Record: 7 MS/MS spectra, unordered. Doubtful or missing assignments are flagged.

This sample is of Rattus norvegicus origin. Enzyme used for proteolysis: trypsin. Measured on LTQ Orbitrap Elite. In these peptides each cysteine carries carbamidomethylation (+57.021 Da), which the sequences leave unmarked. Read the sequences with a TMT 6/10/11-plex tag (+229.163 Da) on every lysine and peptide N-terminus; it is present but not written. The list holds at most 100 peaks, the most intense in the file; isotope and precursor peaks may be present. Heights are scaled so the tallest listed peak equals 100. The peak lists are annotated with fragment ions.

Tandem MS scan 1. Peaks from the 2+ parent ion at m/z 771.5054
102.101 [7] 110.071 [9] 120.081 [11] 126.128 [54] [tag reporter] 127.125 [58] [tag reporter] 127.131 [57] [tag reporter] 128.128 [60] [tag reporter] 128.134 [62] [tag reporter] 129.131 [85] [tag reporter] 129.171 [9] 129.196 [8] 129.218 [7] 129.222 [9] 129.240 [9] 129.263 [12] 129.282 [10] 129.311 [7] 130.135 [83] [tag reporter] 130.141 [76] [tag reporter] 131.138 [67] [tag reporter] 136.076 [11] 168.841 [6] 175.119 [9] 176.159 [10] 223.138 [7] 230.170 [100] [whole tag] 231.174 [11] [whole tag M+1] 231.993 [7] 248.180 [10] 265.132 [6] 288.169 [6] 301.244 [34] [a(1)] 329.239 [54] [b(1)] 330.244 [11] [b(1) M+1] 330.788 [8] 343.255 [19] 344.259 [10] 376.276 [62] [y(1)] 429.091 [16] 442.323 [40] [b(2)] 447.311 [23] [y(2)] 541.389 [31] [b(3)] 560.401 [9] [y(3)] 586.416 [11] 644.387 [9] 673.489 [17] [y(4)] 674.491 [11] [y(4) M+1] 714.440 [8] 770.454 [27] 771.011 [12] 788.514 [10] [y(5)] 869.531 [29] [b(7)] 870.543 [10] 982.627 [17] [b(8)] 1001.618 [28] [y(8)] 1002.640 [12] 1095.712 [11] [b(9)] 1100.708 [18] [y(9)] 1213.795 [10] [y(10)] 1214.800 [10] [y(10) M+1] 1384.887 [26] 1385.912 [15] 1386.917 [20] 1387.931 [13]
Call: VIVGGVDLLAK
Confidence: 0.99

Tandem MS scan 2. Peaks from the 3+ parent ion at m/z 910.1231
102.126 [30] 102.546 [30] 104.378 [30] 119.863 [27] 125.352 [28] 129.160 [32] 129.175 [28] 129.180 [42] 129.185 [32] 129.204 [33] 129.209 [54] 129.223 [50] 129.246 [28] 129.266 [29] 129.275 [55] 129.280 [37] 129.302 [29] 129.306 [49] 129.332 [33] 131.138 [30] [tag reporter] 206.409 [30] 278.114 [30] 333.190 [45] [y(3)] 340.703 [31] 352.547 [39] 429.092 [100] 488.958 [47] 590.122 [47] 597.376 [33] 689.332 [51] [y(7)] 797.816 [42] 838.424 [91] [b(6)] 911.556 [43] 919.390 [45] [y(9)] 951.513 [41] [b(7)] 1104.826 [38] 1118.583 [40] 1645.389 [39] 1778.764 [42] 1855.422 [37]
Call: SFSESAINYEIIIIDDGSPDGTR
Confidence: 0.60
Close rivals: other (confidence 0.40)

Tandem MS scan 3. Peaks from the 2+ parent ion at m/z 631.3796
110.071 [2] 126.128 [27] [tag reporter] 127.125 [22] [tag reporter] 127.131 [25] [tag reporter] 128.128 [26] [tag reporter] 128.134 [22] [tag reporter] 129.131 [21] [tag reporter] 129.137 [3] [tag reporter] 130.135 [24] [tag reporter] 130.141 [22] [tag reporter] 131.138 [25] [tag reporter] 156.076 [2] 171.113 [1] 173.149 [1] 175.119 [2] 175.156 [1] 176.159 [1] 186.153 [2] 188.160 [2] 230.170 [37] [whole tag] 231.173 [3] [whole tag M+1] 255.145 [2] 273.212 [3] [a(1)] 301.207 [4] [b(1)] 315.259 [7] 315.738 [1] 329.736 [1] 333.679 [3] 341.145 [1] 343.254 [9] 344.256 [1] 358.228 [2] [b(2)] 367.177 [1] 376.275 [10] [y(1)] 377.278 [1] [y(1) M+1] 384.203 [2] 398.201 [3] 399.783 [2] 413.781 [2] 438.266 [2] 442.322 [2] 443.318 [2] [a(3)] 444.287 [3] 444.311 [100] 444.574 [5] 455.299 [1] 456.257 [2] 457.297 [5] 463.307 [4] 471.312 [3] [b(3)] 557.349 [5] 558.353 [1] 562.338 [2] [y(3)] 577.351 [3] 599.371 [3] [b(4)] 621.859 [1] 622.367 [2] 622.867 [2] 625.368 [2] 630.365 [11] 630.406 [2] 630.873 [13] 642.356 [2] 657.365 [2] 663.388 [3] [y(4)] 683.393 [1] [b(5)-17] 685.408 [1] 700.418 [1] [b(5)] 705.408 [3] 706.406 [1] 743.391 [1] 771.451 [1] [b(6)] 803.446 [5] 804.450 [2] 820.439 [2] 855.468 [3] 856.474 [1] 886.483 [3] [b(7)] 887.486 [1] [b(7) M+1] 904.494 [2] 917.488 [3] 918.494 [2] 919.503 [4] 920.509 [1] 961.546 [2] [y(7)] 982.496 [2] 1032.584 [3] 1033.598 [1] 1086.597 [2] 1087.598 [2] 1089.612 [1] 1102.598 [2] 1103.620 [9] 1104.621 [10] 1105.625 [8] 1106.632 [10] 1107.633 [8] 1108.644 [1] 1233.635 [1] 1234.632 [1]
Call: AGLQTADK
Confidence: 0.90
Close rivals: IVDQNSK (confidence 0.05)
The fragments do not clearly separate these candidates.

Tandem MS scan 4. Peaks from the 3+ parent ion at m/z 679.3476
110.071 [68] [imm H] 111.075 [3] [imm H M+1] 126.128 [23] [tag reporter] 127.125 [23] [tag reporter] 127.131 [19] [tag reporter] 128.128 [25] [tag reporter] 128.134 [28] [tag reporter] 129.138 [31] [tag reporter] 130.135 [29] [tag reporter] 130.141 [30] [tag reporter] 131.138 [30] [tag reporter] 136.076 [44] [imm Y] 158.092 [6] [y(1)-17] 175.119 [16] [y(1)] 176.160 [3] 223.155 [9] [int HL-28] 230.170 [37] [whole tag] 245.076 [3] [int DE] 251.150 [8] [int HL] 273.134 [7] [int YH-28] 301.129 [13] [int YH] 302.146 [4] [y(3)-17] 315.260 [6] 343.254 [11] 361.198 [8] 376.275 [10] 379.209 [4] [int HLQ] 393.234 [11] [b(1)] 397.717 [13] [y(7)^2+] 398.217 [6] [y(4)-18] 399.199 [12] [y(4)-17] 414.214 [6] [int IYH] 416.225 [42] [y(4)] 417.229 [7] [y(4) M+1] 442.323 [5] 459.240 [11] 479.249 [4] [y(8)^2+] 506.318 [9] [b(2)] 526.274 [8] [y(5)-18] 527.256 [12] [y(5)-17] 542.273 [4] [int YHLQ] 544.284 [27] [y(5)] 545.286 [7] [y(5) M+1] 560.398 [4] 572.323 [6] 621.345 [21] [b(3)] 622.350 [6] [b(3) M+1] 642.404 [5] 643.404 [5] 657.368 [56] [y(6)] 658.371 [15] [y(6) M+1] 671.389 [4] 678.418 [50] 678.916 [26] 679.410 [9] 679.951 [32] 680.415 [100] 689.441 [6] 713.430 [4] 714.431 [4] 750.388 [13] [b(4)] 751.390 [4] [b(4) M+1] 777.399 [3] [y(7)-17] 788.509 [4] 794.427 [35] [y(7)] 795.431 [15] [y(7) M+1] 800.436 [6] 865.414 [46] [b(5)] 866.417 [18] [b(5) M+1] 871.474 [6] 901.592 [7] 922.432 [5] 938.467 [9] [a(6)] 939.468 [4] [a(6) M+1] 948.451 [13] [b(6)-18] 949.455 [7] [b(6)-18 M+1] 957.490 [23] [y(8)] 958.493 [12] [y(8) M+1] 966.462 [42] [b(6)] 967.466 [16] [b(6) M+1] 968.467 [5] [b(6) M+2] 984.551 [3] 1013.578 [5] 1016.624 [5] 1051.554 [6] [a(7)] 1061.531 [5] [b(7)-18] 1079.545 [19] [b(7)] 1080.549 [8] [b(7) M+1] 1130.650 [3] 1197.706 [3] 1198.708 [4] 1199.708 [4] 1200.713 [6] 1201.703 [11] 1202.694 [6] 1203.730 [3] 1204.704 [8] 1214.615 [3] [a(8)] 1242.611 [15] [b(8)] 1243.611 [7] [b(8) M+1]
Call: YLDEDTIYHLQPSGR
Confidence: 0.99

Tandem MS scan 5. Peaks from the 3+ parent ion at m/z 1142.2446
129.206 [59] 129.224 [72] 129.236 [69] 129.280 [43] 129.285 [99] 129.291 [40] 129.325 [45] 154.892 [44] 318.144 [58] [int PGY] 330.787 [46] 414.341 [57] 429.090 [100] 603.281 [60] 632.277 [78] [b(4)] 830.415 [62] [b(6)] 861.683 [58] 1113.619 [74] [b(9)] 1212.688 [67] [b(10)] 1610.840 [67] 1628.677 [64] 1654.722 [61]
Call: DGDDVVILGVFQGVGDPGYLQYQDAANTLR
Confidence: 0.60
Close rivals: other (confidence 0.40)

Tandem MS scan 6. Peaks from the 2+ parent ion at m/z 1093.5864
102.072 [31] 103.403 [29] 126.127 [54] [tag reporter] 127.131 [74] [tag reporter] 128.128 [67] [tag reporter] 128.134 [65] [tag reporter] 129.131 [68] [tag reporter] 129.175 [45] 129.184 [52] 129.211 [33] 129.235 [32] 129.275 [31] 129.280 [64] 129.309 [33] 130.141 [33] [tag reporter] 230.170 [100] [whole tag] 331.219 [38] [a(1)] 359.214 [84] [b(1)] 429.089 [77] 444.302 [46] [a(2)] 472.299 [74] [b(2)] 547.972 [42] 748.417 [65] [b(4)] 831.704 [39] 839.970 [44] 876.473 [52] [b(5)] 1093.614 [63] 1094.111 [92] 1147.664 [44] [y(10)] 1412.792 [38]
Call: ELFEQYGAVYEINILR
Confidence: 0.90

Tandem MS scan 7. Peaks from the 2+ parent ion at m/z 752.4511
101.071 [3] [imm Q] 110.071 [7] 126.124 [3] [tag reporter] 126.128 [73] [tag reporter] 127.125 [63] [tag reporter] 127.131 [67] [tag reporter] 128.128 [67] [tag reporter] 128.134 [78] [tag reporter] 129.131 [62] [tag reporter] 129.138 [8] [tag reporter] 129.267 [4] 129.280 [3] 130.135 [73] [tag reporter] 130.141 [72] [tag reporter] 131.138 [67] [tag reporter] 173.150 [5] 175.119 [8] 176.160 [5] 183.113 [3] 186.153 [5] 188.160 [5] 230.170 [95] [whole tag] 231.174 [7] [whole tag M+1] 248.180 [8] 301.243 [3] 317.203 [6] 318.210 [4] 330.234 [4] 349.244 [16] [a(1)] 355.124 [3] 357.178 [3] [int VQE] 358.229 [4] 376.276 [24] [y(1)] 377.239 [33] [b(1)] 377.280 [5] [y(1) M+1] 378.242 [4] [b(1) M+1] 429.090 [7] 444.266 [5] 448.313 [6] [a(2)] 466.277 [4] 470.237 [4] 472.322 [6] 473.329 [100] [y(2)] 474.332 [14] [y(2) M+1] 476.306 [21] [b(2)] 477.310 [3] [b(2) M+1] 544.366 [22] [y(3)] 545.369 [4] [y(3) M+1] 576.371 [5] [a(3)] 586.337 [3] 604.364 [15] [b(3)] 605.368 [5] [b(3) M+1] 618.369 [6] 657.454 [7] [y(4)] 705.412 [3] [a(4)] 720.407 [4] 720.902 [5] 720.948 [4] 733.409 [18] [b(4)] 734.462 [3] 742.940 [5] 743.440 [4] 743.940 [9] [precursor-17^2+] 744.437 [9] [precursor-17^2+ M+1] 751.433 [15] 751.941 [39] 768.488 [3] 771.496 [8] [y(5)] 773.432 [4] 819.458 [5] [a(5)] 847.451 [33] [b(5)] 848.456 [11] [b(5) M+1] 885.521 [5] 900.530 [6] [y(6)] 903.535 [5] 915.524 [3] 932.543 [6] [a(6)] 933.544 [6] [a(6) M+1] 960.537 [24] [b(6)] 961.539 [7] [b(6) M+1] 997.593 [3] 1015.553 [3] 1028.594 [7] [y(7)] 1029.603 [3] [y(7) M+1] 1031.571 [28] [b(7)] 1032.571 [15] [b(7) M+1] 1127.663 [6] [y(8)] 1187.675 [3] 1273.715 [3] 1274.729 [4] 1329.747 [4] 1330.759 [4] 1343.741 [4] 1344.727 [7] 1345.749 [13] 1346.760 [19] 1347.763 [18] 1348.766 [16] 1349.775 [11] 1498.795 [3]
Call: FVQENLAPK
Confidence: 0.99